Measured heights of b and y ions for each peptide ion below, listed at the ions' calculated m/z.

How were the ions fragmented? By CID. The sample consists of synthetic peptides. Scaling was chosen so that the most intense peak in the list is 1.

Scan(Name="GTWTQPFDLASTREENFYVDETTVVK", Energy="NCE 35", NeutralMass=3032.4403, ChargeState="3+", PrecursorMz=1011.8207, peak_mz=[338.697,345.156,345.250,396.211,445.745,446.203,446.297,527.277,547.345,574.262,600.811,657.832,671.315,676.388,722.354,731.360,791.415,818.383,860.402,864.926,890.483,915.449,917.424,933.410,994.484,1046.494,1051.026,1053.546,1072.490,1108.540,1117.531,1122.024,1179.537,1182.074,1200.615,1230.600,1294.582,1294.629,1305.611,1314.658,1345.106,1345.153,1394.641,1438.193,1443.700,1444.175,1461.712,1488.717,1572.743,1719.797,1728.844,1829.892], intensity=[0.01,0.01,0.01,0.01,0.01,0.02,0.02,0.01,0.01,0.02,0.01,0.01,0.01,0.01,0.01,0.01,0.01,0.01,0.01,0.02,0.03,0.01,0.02,0.01,0.08,0.01,0.02,0.02,0.02,0.03,0.02,0.01,0.01,0.02,0.02,1.00,0.12,0.12,0.02,0.01,0.05,0.05,0.01,0.01,0.01,0.01,0.01,0.01,0.01,0.01,0.01,0.01], label=["y6^2","b3","y3","y7^2","y8^2","b4","y4","y9^2","y5","b5","y10^2","y11^2","b6","y6","y12^2","b13^2","y7","b7","b15^2","y14^2","y8","y15^2","b16^2","b8","y17^2","b9","y18^2","y9","b18^2","y19^2","b10","b19^2","b20^2","y20^2","y10","y21^2","b22^2","y22^2","b12","y11","b23^2","y23^2","b24^2","y24^2","y12","b25^2","b13","y25^2","y13","b15","y14","y15"])

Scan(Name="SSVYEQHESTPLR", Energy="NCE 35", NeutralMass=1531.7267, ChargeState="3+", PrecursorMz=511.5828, peak_mz=[175.071,175.119,193.132,243.655,274.140,287.171,288.203,351.693,385.256,416.185,420.222,437.203,480.707,486.303,524.223,548.773,566.246,573.336,574.746,623.273,630.304,679.815,679.839,694.304,702.378,723.355,831.363,839.437,960.406,967.496,1047.438,1096.538,1148.485], intensity=[0.04,0.04,0.01,0.01,0.02,0.01,0.01,0.01,0.05,0.01,0.02,0.02,0.02,0.03,0.01,0.09,0.03,0.02,0.02,0.01,1.00,0.62,0.62,0.01,0.01,0.05,0.01,0.01,0.01,0.01,0.01,0.01,0.01], label=["b2","y1","y3^2","y4^2","b3","y5^2","y2","y6^2","y3","b7^2","y7^2","b4","b8^2","y4","b9^2","y9^2","b5","y5","b10^2","b11^2","y10^2","b12^2","y11^2","b6","y6","y12^2","b7","y7","b8","y8","b9","y9","b10"])

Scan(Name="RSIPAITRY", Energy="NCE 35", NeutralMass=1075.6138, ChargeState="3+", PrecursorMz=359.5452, peak_mz=[179.116,182.081,220.119,227.642,244.140,263.161,276.661,312.179,319.703,338.182,357.224,360.706,370.227,417.248,439.230,448.277,454.277,525.314,552.314,623.351,638.398,720.404,739.446], intensity=[0.01,0.08,0.07,0.50,0.05,0.28,0.59,0.01,0.33,0.09,0.05,0.01,0.07,0.02,1.00,0.10,0.01,0.85,0.51,0.08,0.05,0.01,0.01], label=["b3^2","y1","y3^2","b4^2","b2","b5^2","y4^2","y5^2","b6^2","y2","b3","y6^2","b7^2","y7^2","y3","b8^2","b4","b5","y4","y5","b6","y6","b7"])

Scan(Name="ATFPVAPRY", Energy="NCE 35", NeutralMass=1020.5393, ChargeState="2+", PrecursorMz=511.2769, peak_mz=[173.092,182.081,253.640,303.174,320.160,338.182,351.700,417.213,425.235,435.235,475.758,506.272,516.282,587.319,605.341,684.372,702.393,840.473,849.462,950.509], intensity=[0.01,0.01,0.01,0.05,0.04,0.01,0.78,0.02,1.00,0.13,0.01,0.01,0.02,0.06,0.08,0.01,0.81,0.01,0.06,0.01], label=["b2","y1","y4^2","y5^2","b3","y2","y6^2","b4","y7^2","y3","y8^2","y4","b5","b6","y5","b7","y6","b8","y7","y8"])

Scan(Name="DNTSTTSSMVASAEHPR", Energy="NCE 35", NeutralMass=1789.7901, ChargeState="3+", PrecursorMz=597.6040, peak_mz=[175.119,205.119,230.077,272.172,305.159,331.125,348.675,384.193,409.231,418.157,433.728,499.248,519.205,538.273,542.764,586.280,609.310,620.252,636.804,687.328,696.342,707.284,730.844,760.320,767.379,781.367,794.316,808.846,838.389,866.448,925.357,997.488,1024.425,1084.520,1095.462,1182.494,1253.531,1272.600,1382.574], intensity=[0.01,0.01,0.12,0.05,0.01,0.06,0.02,0.03,0.04,0.02,0.02,0.02,0.01,0.05,0.04,1.00,0.04,0.01,0.24,0.48,0.06,0.01,0.78,0.01,0.05,0.80,0.01,0.01,0.01,0.01,0.01,0.01,0.01,0.01,0.01,0.01,0.01,0.01,0.01], label=["y1","y3^2","b2","y2","y5^2","b3","y6^2","y7^2","y3","b4","y8^2","y9^2","b5","y4","y10^2","y11^2","y5","b6","y12^2","y13^2","y6","b7","y14^2","b15^2","y7","y15^2","b8","b16^2","y16^2","y8","b9","y9","b10","y10","b11","b12","b13","y12","b14"])

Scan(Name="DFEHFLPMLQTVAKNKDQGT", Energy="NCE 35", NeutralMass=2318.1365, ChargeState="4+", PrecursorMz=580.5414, peak_mz=[177.087,263.103,264.140,265.106,274.637,305.146,320.842,338.640,392.145,395.182,397.211,420.173,431.225,434.905,443.708,480.759,509.229,510.936,529.204,531.283,548.267,548.631,565.771,591.299,595.312,643.340,651.854,662.310,672.340,676.273,680.324,686.354,717.375,729.858,735.377,765.901,789.357,790.405,829.424,861.442,886.409,886.445,950.493,960.511,964.507,1008.006,1017.450,1061.559,1072.036,1102.562,1130.534,1258.593], intensity=[0.01,0.02,0.01,0.01,0.01,0.01,0.01,0.01,0.01,0.25,0.02,0.01,0.03,0.05,0.11,0.03,0.11,1.00,0.04,0.11,0.03,0.03,0.15,0.01,0.09,0.06,0.23,0.01,0.02,0.04,0.11,0.16,0.13,0.03,0.05,0.90,0.29,0.13,0.01,0.01,0.01,0.01,0.01,0.01,0.01,0.01,0.03,0.01,0.01,0.01,0.01,0.01], label=["y2","b2","y7^3","b4^2","y5^2","y3","y9^3","b5^2","b3","b6^2","y11^3","y4","y8^2","y12^3","b7^2","y9^2","b8^2","y14^3","b4","y10^2","y5","y15^3","b9^2","b15^3","y11^2","y17^3","y12^2","y6","b17^3","b5","b11^2","y18^3","y13^2","b12^2","y19^3","y14^2","b6","y7","b14^2","y8","b7","b15^2","b16^2","y9","y17^2","b17^2","b8","y10","b18^2","y19^2","b9","b10"])

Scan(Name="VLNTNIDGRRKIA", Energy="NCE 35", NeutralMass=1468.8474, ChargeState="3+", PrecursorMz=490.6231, peak_mz=[166.121,203.139,213.160,244.171,322.222,327.203,331.234,350.732,408.246,428.250,464.788,521.809,542.293,570.318,572.333,629.355,634.365,643.436,655.377,685.897,690.907,700.458,770.404,815.485,827.426], intensity=[0.01,0.01,0.10,0.01,0.01,0.01,0.01,0.10,0.01,0.01,0.02,0.04,0.01,0.01,0.09,1.00,0.01,0.01,0.01,0.16,0.01,0.01,0.02,0.01,0.01], label=["y3^2","y2","b2","y4^2","y5^2","b3","y3","y6^2","y7^2","b4","y8^2","y9^2","b5","b10^2","y10^2","y11^2","b11^2","y5","b6","y12^2","b12^2","y6","b7","y7","b8"])

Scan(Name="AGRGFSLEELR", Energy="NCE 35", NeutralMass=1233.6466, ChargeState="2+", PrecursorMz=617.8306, peak_mz=[175.119,245.132,285.167,288.203,330.190,342.188,345.190,409.711,417.246,447.240,474.233,475.751,489.257,546.288,553.801,576.289,582.312,659.372,689.373,746.404,818.416,893.473,947.458,950.494,1060.542,1106.595], intensity=[0.03,0.01,0.06,0.63,0.01,0.01,0.03,0.01,0.17,0.01,0.03,0.01,0.02,0.06,0.03,0.03,0.04,0.08,0.08,0.20,0.35,0.07,1.00,0.33,0.15,0.01], label=["y1","b5^2","b3","y2","y5^2","b4","b7^2","b8^2","y3","y7^2","b9^2","y8^2","b5","y4","y9^2","b6","y10^2","y5","b7","y6","b8","y7","b9","y8","b10","y9"])

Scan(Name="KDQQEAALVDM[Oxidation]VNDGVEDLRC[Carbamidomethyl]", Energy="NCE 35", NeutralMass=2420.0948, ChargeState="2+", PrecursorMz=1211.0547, peak_mz=[335.150,372.188,448.234,500.246,563.261,623.293,629.289,662.287,692.303,700.326,769.335,771.363,787.362,791.372,825.877,848.393,861.395,865.407,884.447,896.914,961.435,963.420,983.516,987.441,1025.464,1077.463,1089.494,1098.543,1122.034,1176.531,1245.578,1323.567,1344.646,1438.594,1458.689,1537.662,1573.716,1630.738,1650.746,1721.783,1729.806,1792.820,1858.849,1921.863,1973.876], intensity=[0.01,0.01,0.32,0.01,0.08,0.01,0.04,0.01,0.10,0.05,0.01,0.09,0.01,0.02,0.01,1.00,0.01,0.01,0.15,0.01,0.01,0.09,0.29,0.01,0.01,0.20,0.10,0.48,0.12,0.09,0.03,0.37,0.07,0.35,0.04,0.20,0.44,0.01,0.14,0.10,0.06,0.08,0.04,0.02,0.15], label=["y2","b3","y3","b4","y4","b11^2","b5","y11^2","y5","b6","y13^2","b7","b14^2","y6","y14^2","y7","y15^2","b16^2","b8","y16^2","y17^2","y8","b9","b18^2","y18^2","y9","y19^2","b10","b20^2","y10","b11","y11","b12","y12","b13","y13","b14","b15","y14","y15","b16","y16","b17","y17","b18"])